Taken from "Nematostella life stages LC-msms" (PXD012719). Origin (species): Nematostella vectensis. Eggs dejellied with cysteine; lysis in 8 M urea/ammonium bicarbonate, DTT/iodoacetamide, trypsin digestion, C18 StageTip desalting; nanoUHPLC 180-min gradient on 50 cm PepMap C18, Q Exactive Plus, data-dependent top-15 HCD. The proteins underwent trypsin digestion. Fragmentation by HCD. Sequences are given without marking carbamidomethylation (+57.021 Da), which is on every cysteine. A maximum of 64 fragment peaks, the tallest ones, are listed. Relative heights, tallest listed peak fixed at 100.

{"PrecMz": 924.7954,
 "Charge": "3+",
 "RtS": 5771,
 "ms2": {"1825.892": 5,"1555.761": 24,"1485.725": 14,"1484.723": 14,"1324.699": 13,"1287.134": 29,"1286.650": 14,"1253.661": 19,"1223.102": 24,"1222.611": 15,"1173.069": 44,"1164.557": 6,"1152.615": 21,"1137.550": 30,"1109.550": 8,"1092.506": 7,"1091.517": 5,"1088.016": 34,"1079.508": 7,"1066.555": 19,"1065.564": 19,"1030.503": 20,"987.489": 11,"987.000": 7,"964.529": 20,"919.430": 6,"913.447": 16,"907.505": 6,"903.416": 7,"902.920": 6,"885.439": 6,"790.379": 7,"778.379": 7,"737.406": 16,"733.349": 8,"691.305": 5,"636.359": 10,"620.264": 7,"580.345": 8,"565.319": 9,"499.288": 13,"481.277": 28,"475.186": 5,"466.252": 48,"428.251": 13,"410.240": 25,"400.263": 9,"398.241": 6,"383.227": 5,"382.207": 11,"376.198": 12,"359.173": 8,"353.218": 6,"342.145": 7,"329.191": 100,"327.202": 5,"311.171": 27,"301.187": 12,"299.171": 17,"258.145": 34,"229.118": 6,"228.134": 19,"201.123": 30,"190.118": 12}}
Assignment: TVGAVAVDSFGNVACATSTGGLTAVHPGR, 0.99
Chemical formula: C117H190N36O40S
Intensity explained: 72%
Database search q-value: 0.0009
From protein: Uncharacterized protein (NEMVEDRAFT_v1g160405, A7RM62)
Residues: 183-211
Organism: Nematostella vectensis
Precursor neutral mass: 2771.364 Da
Specificity: one end was not made by the enzyme
Residues the ladder does not order: T1-V2, A4-V5, G11-V13, S18-T19, G21-L22, P27-R29
Peak annotations: 201.123 [b2], 228.134 [int VGA], 258.145 [b3], 299.171 [int GAVA], 311.171 [b4-H2O], 327.202 [int VGAV], 329.191 [y3], 410.240 [b5-H2O], 428.251 [b5], 466.252 [y4], 481.277 [b6-H2O], 499.288 [b6], 565.319 [y5], 580.345 [b7-H2O], 636.359 [y6], 737.406 [y7], 778.379 [y16(2+)], 907.505 [y9], 913.447 [y19(2+)], 964.529 [y10], 987.000 [y20(2+)], 1030.503 [y21(2+)], 1079.508 [y22-NH3(2+)], 1088.016 [y22(2+)], 1137.550 [y23(2+)], 1152.615 [y12], 1164.557 [y24-NH3(2+)], 1173.069 [y24(2+)], 1222.611 [b26(2+)], 1253.661 [y13], 1324.699 [y14], 1484.723 [y15], 1485.725 [y15 iso1], 1555.761 [y16], 1825.892 [y19]